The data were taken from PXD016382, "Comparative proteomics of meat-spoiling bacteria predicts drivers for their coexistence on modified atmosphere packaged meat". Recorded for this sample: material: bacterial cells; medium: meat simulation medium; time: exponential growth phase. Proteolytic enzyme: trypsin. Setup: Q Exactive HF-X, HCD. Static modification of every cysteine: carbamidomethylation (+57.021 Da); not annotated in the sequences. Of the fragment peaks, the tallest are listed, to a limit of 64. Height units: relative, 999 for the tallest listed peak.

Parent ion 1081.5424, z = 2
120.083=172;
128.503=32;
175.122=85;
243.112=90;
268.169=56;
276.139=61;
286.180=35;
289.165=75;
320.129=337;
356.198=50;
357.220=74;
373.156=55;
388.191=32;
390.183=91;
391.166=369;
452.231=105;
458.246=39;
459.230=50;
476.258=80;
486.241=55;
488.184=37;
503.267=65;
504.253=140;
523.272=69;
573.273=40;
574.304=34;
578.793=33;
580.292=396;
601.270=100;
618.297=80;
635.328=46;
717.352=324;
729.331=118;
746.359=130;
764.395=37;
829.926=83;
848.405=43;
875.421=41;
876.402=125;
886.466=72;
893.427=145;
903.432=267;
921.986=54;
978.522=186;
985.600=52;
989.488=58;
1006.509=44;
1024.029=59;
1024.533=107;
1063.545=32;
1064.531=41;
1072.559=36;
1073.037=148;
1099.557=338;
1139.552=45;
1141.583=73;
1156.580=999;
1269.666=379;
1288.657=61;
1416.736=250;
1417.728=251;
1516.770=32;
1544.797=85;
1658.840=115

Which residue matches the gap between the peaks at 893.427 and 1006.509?
Observed difference: 113.082. Matching residue: leucine or isoleucine (L/I). Residue mass: 113.084.

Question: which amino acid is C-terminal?
R, that is, arginine.

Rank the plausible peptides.
DGFALNQFIGPVWHGAYNR (prob. 0.90)

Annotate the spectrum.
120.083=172 [immonium F];
128.503=32 [?];
175.122=85 [y1];
243.112=90 [int. NQ];
268.169=56 [int. IGP];
276.139=61 [int. QF];
286.180=35 [?];
289.165=75 [y2];
320.129=337 [b3];
356.198=50 [int. LNQ];
357.220=74 [?];
373.156=55 [b4-H2O];
388.191=32 [?];
390.183=91 [int. NQF];
391.166=369 [b4];
452.231=105 [y3];
458.246=39 [?];
459.230=50 [?];
476.258=80 [a5];
486.241=55 [b5-H2O];
488.184=37 [?];
503.267=65 [int. LNQF];
504.253=140 [b5];
523.272=69 [y4];
573.273=40 [?];
574.304=34 [?];
578.793=33 [y10(2+)];
580.292=396 [y5];
601.270=100 [b6-NH3];
618.297=80 [b6];
635.328=46 [?];
717.352=324 [y6];
729.331=118 [b7-NH3];
746.359=130 [b7];
764.395=37 [y13-NH3(2+)];
829.926=83 [y14(2+)];
848.405=43 [?];
875.421=41 [b8-H2O];
876.402=125 [b8-NH3];
886.466=72 [y15(2+)];
893.427=145 [b8];
903.432=267 [y7];
921.986=54 [y16(2+)];
978.522=186 [a9];
985.600=52 [?];
989.488=58 [b9-NH3];
1006.509=44 [b9];
1024.029=59 [y18(2+)];
1024.533=107 [y18(2+) 13C];
1063.545=32 [b10];
1064.531=41 [?];
1072.559=36 [?];
1073.037=148 [parent-NH3(2+)];
1099.557=338 [y9];
1139.552=45 [y10-NH3];
1141.583=73 [?];
1156.580=999 [y10];
1269.666=379 [y11];
1288.657=61 [?];
1416.736=250 [y12];
1417.728=251 [y12 13C];
1516.770=32 [?];
1544.797=85 [y13];
1658.840=115 [y14]

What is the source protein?
pyridoxal kinase (thiD, A0A1D2L2T2, Brochothrix thermosphacta), residues 249 to 267 (shared; other genes: 1).